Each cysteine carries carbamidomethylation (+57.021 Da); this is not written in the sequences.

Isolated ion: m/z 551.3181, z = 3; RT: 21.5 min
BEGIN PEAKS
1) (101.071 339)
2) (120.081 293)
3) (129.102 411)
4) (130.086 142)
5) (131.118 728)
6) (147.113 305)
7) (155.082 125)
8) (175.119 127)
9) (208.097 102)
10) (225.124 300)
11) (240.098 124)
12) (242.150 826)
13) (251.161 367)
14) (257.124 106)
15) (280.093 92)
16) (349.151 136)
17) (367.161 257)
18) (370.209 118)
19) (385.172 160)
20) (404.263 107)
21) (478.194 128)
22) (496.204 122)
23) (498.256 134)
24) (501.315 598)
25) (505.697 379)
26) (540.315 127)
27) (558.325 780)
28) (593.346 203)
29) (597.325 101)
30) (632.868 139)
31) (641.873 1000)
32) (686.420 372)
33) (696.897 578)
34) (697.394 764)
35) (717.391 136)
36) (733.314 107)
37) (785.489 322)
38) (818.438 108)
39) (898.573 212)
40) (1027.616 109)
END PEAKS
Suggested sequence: LQQPGTELVKPGASVK
Conf.: 99%
Other possibilities: none
Modifications: none; Mass error: +1.2 ppm; Bond coverage: 9 of 15; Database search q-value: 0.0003; Observed mass: 1650.932 Da; Order not fixed by the main ion series: L1-Q2, G5-T6, P11-V15
Peak identities:
BEGIN PEAKS
1) (101.071 339) (immonium Q)
2) (120.081 293) (?)
3) (129.102 411) (y1-H2O)
4) (130.086 142) (y1-NH3)
5) (131.118 728) (?)
6) (147.113 305) (y1)
7) (155.082 125) (internal-PG)
8) (175.119 127) (?)
9) (208.097 102) (?)
10) (225.124 300) (b2-NH3)
11) (240.098 124) (?)
12) (242.150 826) (b2)
13) (251.161 367) (?)
14) (257.124 106) (internal-QQ)
15) (280.093 92) (?)
16) (349.151 136) (?)
17) (367.161 257) (?)
18) (370.209 118) (b3)
19) (385.172 160) (internal-PGTE)
20) (404.263 107) (?)
21) (478.194 128) (?)
22) (496.204 122) (?)
23) (498.256 134) (internal-PGTEL)
24) (501.315 598) (?)
25) (505.697 379) (?)
26) (540.315 127) (y6-H2O)
27) (558.325 780) (y6)
28) (593.346 203) (y12++)
29) (597.325 101) (internal-PGTELV)
30) (632.868 139) (y13-H2O++)
31) (641.873 1000) (y13++)
32) (686.420 372) (y7)
33) (696.897 578) (y14-H2O++)
34) (697.394 764) (y14-NH3++)
35) (717.391 136) (?)
36) (733.314 107) (?)
37) (785.489 322) (y8)
38) (818.438 108) (?)
39) (898.573 212) (y9)
40) (1027.616 109) (y10)
END PEAKS

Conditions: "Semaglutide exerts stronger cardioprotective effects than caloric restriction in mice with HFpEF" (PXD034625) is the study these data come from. Material from Mus musculus was analysed. Experimental condition: material: blood plasma. Proteolysis: trypsin. Fragmentation was carried out by HCD.